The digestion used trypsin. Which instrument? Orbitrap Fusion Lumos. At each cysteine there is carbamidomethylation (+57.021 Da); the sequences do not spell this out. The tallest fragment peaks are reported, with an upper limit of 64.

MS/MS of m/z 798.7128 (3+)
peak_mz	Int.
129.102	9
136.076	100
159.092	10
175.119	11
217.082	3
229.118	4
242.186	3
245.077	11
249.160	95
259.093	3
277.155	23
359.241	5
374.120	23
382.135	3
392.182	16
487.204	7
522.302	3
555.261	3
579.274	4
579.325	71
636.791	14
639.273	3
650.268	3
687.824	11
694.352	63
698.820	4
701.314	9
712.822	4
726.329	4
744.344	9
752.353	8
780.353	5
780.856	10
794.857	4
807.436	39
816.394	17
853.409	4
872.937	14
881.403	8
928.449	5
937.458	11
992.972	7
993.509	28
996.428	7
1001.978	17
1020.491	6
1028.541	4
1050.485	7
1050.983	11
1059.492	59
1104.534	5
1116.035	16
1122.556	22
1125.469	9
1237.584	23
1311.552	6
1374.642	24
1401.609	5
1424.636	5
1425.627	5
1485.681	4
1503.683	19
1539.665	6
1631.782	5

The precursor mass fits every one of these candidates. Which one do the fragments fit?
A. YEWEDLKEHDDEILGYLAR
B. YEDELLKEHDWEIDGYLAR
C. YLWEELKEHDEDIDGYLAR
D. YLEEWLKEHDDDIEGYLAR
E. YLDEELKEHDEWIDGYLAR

YLDEELKEHDEWIDGYLAR (E). Ion matches (b and y): 5 for A, 20 for B, 10 for C, 8 for D and 28 for E.

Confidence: 99%
What each peak is: 136.08 = imm. Y; 159.09 = imm. W; 175.12 = y(1); 217.08 = internal-DE-CO; 229.12 = internal-LD; 242.19 = internal-LK; 245.08 = internal-DE; 249.16 = a(2); 259.09 = internal-EE; 277.16 = b(2); 359.24 = y(3); 374.12 = internal-DEE; 382.14 = internal-EHD; 392.18 = b(3); 487.20 = internal-LDEE; 522.30 = y(4); 579.27 = b(9)++; 579.33 = y(5); 636.79 = b(10)++; 650.27 = b(5); 687.82 = y(11)++; 694.35 = y(6); 701.31 = b(11)++; 752.35 = y(12)++; 807.44 = y(7); 816.39 = y(13)++; 872.94 = y(14)++; 928.45 = y(15)-H2O++; 937.46 = y(15)++; 992.97 = y(16)-H2O++; 993.51 = y(8); 1001.98 = y(16)++; 1020.49 = b(8); 1050.49 = y(17)-H2O++; 1050.98 = y(17)-NH3++; 1059.49 = y(17)++; 1116.04 = y(18)++; 1122.56 = y(9); 1237.58 = y(10); 1374.64 = y(11); 1401.61 = b(11); 1485.68 = y(12)-H2O; 1503.68 = y(12); 1631.78 = y(13)